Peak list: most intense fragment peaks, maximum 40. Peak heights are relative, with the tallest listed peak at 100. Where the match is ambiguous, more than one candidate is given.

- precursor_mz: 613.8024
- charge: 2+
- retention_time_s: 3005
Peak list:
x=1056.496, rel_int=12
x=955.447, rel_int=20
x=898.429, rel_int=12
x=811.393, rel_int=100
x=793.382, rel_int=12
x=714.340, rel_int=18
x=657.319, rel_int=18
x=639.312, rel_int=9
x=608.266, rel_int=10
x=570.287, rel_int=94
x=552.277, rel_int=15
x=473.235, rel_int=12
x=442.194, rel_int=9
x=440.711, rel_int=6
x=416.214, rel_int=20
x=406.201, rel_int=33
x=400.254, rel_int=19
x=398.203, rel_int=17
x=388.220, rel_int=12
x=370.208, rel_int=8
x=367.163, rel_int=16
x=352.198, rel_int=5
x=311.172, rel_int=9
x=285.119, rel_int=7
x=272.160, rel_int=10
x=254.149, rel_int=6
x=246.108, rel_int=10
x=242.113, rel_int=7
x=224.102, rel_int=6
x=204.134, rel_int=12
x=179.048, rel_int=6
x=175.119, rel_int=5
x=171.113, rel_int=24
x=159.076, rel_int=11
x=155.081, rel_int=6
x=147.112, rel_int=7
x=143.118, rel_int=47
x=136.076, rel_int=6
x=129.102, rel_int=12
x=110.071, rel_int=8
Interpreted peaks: 147.112: y1 | 204.134: y2 | 473.235: y5 | 714.340: y8 | 406.201: y9++ | 898.429: y10 | 955.447: y11 | 1056.496: y12 | 171.113: b2 | 272.160: b3 | 416.214: b5 | 570.287: b7 | 657.319: b8 | 811.393: b10 | 129.102: y1-H2O | 440.711: y10-H2O++ | 254.149: b3-H2O | 311.172: b4-H2O | 398.203: b5-H2O | 552.277: b7-H2O | 639.312: b8-H2O | 793.382: b10-H2O | 143.118: a2 | 388.220: a5 | 155.081: int PG | 159.076: int TG | 224.102: int GSP-H2O | 242.113: int GSP | 246.108: int TGS | 367.163: int PGPD
Best hit: GLTGSPGSPGPDGK 99%
Molecular formula: C51H83N15O20; Monoisotopic mass: 1225.5939 Da; Intensity explained: 88%; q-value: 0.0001; Source protein: Collagen alpha-1(I) chain (Col1a1, P11087); Location: 528-541; Neutral mass: 1225.590 Da; Residues whose order the peaks leave open: G1-L2, P11-D12

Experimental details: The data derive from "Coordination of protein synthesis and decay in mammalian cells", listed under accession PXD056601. Species sampled: Mus musculus. Protease: trypsin. Measured on Orbitrap Exploris 480 (HCD).